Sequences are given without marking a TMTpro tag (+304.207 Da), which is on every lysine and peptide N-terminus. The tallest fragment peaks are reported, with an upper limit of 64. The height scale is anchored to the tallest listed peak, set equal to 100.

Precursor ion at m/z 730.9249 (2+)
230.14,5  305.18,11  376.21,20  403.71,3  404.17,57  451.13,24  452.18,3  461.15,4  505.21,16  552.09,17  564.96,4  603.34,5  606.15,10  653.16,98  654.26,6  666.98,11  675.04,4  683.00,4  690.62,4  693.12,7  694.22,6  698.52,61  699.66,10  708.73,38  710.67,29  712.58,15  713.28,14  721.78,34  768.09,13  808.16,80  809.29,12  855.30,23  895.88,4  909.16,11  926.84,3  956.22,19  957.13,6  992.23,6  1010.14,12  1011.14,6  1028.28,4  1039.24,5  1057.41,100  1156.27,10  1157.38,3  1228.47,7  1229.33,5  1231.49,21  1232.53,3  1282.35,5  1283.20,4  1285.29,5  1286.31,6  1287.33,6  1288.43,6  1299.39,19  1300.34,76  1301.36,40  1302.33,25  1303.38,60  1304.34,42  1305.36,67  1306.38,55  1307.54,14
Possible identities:
#1 VTTSDTTK, 0.99
Modifications: only the fixed ones
Theoretical neutral mass: 1459.8379 Da
Precursor error: -1.8 ppm
Share of listed intensity explained: 45%
Cleavages seen: 7 of 7
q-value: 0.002
Protein match: Gp19.1 (19.1, B6V2R2)
Neutral mass: 1459.835 Da
Termini: one end was not made by the enzyme
Order not shown by the fragments: none
Annotated peaks:
mz,ion
1057.41,y7+
653.16,y3+
808.16,b5+
404.17,b1+
721.78,precursor-H2O++
451.13,y1+
855.30,y5+
376.21,a1+
956.22,y6+
552.09,y2+
505.21,b2+
768.09,y4+
1010.14,b7+
809.29,b5+ isotope
909.16,b6+
606.15,b3+
693.12,b4+
992.23,b7-H2O+
1011.14,b7+ isotope
654.26,y3+ isotope
957.13,y6+ isotope
1039.24,y7-H2O+
452.18,y1+ isotope

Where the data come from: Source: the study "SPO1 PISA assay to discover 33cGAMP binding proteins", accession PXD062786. The material is from Bacillus phage SPO1. The sample: material: phage-infected cell lysate; extract: soluble protein after heat treatment (PISA); multiplexed conditions: buffer control, 3′3′-cGAMP 200 µM, 3′3′-cGG 200 µM; heat gradient 48–58 °C. Digestion protease: trypsin. Spectra were recorded on Orbitrap Eclipse using CID fragmentation. Fragments were measured at unit resolution, so match them within 0.5 m/z.